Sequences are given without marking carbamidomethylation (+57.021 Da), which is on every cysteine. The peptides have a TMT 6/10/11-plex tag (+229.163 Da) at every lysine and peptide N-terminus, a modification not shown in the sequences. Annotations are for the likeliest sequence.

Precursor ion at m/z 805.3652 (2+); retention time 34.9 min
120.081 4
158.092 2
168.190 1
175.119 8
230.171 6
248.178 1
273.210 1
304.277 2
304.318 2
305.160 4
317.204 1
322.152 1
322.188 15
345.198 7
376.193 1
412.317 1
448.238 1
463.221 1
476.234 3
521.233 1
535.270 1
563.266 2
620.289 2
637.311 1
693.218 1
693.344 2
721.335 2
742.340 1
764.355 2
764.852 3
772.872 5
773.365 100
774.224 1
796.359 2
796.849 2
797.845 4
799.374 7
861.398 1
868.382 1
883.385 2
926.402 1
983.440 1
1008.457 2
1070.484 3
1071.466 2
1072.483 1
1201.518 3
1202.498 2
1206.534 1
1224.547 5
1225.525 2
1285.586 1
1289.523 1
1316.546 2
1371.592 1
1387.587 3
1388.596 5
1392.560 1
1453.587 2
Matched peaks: imm(F) 120.081; y1-NH3 158.092; y1 175.119; tag ion 230.171; y2-NH3 305.160; a1 317.204; y2 322.188; b1 345.198; a2 448.238; b2 476.234; y4-NH3 521.233; a3 535.270; b3 563.266; b4 620.289; a5 693.344; b5 721.335; y6 742.340; p-CH4SO²⁺ 773.365; p-H2O²⁺ 796.359; p-NH3²⁺ 796.849; b7-CH4SO 861.398; b6 868.382; y10-CH4SO 1070.484; b8 1072.483; b10-CH4SO 1224.547
What it could be: {"DMSGTM[Oxidation]GFSEFR": "confident"}
Modifications: oxidation on M6 | Theoretical neutral mass: 1608.7115 Da | Precursor error: +2.7 ppm | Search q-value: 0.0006 | Protein match: Sorcin (Sri, A0ABK0LNI2) | Position in protein: 125-136 | Measured neutral mass: 1608.716 Da

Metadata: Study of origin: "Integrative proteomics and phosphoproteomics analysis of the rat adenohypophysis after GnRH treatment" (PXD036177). Species of origin: Rattus norvegicus. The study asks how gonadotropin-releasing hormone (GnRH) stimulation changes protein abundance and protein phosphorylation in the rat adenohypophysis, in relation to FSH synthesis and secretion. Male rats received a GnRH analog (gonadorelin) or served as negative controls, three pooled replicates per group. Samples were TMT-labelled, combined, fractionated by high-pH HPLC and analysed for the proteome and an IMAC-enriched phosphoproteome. Sample conditions: material: adenohypophysis; multiplexed conditions: negative control and GnRH (gonadorelin) treated. The protease used was trypsin. Instrument: Q Exactive HF, HCD.